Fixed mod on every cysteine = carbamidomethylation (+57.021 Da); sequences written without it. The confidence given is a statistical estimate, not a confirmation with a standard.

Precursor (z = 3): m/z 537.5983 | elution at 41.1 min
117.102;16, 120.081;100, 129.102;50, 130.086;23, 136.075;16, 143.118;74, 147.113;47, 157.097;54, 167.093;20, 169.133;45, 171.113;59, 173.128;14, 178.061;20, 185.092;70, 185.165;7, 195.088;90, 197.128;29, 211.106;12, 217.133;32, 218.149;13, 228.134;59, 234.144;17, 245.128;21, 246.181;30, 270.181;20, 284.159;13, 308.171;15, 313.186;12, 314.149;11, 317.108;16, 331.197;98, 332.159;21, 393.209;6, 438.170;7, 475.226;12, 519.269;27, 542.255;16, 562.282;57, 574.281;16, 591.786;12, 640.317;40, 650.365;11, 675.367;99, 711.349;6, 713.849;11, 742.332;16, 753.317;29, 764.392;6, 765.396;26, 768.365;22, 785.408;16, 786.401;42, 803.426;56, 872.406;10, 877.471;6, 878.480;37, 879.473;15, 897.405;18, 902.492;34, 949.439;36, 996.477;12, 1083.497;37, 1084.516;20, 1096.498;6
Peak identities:
| m/z | ion |
|---|---|
| 147.113 | y1 |
| 234.144 | y2 |
| 331.197 | y3 |
| 574.281 | y6 |
| 768.365 | y8 |
| 897.405 | y9 |
| 996.477 | y10 |
| 1083.497 | y11 |
| 542.255 | y11++ |
| 591.786 | y12++ |
| 640.317 | y13++ |
| 713.849 | y14++ |
| 185.092 | b2 |
| 332.159 | b3 |
| 129.102 | y1-H2O |
| 130.086 | y1-NH3 |
| 313.186 | y3-H2O |
| 314.149 | b3-H2O |
| 157.097 | a2 |
| 284.159 | internal-PVS |
| 120.081 | immonium F |
Peptide call: SPFPVSVEGHAGDPSK, firm, 99%
Elemental formula: C71H107N19O24; Monoisotopic mass: 1609.7736 Da; Mass error: -0.4 ppm; Matched intensity: 37%; Bonds covered: 11 of 15; Neutral mass: 1609.773 Da; Stretches of unproven order: S1-P2, G9-H10, A11-D13
Probable co-eluting peptide: GIVQISNDVK, charge 2, m/z 536.80; its peaks: b2 171.113, y2 246.181, b3 270.181, y5 562.282, y6 675.367, y7 803.426, y8 902.492

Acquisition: The sample derives from Nasonia vitripennis. Enzymatic digestion was performed using trypsin. The measurements were made on Q Exactive HF.